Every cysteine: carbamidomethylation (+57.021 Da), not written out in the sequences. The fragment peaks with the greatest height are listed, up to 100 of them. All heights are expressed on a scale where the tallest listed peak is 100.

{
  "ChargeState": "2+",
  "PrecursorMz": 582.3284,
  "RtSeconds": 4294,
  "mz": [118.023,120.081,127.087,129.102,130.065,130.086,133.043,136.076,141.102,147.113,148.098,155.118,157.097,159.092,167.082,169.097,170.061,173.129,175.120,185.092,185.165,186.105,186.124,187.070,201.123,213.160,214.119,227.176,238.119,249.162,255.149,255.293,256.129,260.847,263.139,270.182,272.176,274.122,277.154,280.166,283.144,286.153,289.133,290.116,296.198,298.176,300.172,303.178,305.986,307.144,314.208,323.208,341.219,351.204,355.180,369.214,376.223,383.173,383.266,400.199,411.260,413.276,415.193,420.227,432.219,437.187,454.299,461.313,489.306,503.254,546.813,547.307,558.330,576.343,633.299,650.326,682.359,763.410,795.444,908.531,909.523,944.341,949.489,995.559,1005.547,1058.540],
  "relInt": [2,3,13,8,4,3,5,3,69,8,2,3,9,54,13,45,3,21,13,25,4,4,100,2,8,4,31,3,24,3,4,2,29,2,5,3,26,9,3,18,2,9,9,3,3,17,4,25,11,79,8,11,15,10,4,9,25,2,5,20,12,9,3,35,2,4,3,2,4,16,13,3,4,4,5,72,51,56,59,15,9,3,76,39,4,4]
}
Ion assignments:
- y1, 147.113
- y2, 307.144
- y3, 420.227
- y5, 682.359
- y6, 795.444
- y7, 908.531
- y8, 995.559
- y9++, 546.813
- b2, 169.097
- b3, 256.129
- b4, 369.214
- y1-H2O, 129.102
- y1-NH3, 130.086
- y2-H2O, 289.133
- y2-NH3, 290.116
- b3-H2O, 238.119
- b4-H2O, 351.204
- a2, 141.102
- a4, 341.219
- int(PSI-H2O), 280.166
- int(SII-H2O), 296.198
- int(PSI), 298.176
- int(SII), 314.208
- int(IVY), 376.223
- int(PSII), 411.260
- int(SIIV), 413.276
- int(YIC), 437.187
- int(IIVY), 489.306
- C(cam) immonium, 133.043
- Y immonium, 136.076
Possible sequences:
1) APSIIVYICK	0.99
Modified residues: only the fixed ones | Elemental formula: C54H90N12O14S | Theoretical neutral mass: 1162.6420 Da | Precursor mass error: +0.2 ppm | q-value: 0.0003 | Source protein: Spore coat protein (sipL, Q181G7) | Species: Clostridioides difficile | Measured neutral mass: 1162.642 Da
Likely also present: NVWIFAEQR, charge 2, m/z 581.80; its peaks: y1 175.120, b2 214.119, y2 303.178, b3 400.199, y3 432.219, y4 503.254, y5 650.326, y6 763.410, y7 949.489

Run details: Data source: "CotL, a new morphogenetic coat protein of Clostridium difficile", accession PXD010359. Biological source: Clostridioides difficile 630. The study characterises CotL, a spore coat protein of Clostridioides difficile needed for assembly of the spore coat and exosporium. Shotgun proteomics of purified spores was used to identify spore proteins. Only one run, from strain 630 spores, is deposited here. The sample: strain: 630; material: spores; extract: total spore proteins, urea 8 M. Digestion: trypsin. Instrument = Q Exactive HF; fragmentation = HCD.